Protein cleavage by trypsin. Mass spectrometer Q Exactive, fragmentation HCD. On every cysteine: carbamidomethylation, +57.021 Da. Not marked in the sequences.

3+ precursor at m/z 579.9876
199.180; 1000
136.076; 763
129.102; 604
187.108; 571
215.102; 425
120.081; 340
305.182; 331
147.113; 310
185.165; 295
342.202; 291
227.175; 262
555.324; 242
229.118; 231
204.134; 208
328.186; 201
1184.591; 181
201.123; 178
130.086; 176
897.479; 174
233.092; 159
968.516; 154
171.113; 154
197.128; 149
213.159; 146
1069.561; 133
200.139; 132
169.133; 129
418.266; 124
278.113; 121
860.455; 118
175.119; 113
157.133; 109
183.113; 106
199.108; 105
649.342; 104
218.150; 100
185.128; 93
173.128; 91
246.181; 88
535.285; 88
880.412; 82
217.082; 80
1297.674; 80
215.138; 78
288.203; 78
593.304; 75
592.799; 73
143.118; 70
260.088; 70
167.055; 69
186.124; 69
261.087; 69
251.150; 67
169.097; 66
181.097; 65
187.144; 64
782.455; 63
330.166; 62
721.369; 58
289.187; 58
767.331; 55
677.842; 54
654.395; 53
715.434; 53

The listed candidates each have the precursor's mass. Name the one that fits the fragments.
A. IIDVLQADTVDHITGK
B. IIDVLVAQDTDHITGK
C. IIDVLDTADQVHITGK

It's C: IIDVLDTADQVHITGK.

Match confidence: 0.99
Fragment ions: 129.102 -> y1-H2O | 130.086 -> y1-NH3 | 147.113 -> y1 | 185.165 -> int VL-CO | 186.124 -> y2-H2O | 187.108 -> y2-NH3 | 187.144 -> int IT-CO | 197.128 -> int IT-H2O | 199.180 -> a2 | 201.123 -> y4-NH3++ | 204.134 -> y2 | 213.159 -> int VL | 215.102 -> int DV | 215.138 -> int IT | 217.082 -> int DT | 227.175 -> b2 | 229.118 -> int ID | 251.150 -> int HI | 305.182 -> y3 | 328.186 -> int IDV | 330.166 -> int LDT | 342.202 -> b3 | 418.266 -> y4 | 535.285 -> y10++ | 555.324 -> y5 | 592.799 -> y11++ | 593.304 -> y11++ isotope | 649.342 -> y12++ | 654.395 -> y6 | 782.455 -> y7 | 897.479 -> y8 | 968.516 -> y9 | 1069.561 -> y10 | 1184.591 -> y11 | 1297.674 -> y12